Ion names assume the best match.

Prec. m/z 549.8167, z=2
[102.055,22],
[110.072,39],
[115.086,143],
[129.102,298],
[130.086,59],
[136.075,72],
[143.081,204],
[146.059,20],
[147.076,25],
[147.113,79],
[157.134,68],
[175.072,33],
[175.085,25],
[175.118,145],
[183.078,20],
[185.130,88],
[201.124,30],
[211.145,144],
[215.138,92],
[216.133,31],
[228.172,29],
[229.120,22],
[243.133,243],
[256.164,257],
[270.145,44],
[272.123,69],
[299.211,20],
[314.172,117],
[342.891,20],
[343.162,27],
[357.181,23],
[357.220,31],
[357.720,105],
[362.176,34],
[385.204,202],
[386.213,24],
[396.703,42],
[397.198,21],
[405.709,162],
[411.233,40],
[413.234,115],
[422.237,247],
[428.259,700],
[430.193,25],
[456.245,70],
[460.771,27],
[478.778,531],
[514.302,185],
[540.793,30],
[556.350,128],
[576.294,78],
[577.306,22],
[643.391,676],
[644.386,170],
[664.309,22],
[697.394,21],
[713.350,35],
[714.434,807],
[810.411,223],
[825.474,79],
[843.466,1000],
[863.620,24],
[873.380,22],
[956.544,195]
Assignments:
ion	m/z
immonium E	102.055
a2	115.086
b2	143.081
int. AI-CO	157.134
y1	175.118
int. AI	185.130
int. IE-CO	215.138
int. SK	216.133
a3	228.172
int. IE	243.133
b3	256.164
int. AIE	314.172
y7^2+	357.720
b4	385.204
y4-NH3	411.233
b9^2+	413.234
y8^2+	422.237
y4	428.259
b5	456.245
y9^2+	478.778
y10^2+	514.302
y5	556.350
y6	643.391
y7-NH3	697.394
y7	714.434
y8	843.466
y9	956.544
Sequences that fit:
1. AAIEASKPGVR - very strong
Modified residues: none
Molecular formula: C47H83N15O15
Monoisotopic mass: 1097.6193 Da
Mass error: -0.4 ppm
Species: Bacillus subtilis

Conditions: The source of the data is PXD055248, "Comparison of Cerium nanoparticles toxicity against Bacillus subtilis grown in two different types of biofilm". Taxonomy: Bacillus subtilis. The proteins had been digested by trypsin. Acquisition instrument: Q Exactive.